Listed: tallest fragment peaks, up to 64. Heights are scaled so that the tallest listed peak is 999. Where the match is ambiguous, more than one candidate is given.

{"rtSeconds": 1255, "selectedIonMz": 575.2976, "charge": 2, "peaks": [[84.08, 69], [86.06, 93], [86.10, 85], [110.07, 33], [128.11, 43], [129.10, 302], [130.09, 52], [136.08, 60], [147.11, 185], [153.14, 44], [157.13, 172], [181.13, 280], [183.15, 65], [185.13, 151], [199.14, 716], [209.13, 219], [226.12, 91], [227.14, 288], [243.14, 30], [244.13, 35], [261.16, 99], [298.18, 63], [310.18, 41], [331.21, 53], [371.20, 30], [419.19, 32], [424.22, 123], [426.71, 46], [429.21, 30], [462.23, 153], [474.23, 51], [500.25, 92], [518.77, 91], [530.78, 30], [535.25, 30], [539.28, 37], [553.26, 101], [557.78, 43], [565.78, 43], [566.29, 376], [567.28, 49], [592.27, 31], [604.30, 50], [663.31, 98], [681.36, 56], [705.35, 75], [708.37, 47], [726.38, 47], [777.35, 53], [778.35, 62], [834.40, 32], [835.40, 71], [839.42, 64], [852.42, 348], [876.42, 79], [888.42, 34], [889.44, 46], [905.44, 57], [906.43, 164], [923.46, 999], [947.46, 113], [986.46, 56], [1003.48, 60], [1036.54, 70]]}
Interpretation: [Acetyl]-ALAGNKEYNK
Certainty: 80%
Fragment annotation: 84.08 K-NH3 immonium, 86.06 a_1, 86.10 L/I immonium, 129.10 y_1-H2O, 130.09 y_1-NH3, 136.08 Y immonium, 147.11 y_1, 157.13 internal LA-CO, 185.13 internal LA, 199.14 a_2, 209.13 b_2-H2O, 227.14 b_2, 243.14 y_2-H2O, 244.13 y_2-NH3, 261.16 y_2, 298.18 b_3, 371.20 internal AGNK, 424.22 y_3, 426.71 y_7²⁺, 429.21 internal GNKE, 462.23 y_8²⁺, 518.77 y_9²⁺, 535.25 y_4-H2O, 553.26 y_4, 566.29 p-H2O²⁺, 681.36 y_5, 708.37 b_7-H2O, 726.38 b_7, 834.40 y_7-H2O, 835.40 y_7-NH3, 852.42 y_7, 889.44 b_8, 905.44 y_8-H2O, 906.43 y_8-NH3, 923.46 y_8, 986.46 b_9-NH3, 1003.48 b_9, 1036.54 y_9

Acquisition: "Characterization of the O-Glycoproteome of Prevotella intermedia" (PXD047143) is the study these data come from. The sample is from Prevotella intermedia ATCC 25611 = DSM 20706. Conditions of this sample: strain: ATCC 25611. Cleavage enzyme: trypsin. Spectrometer: Orbitrap Fusion Lumos.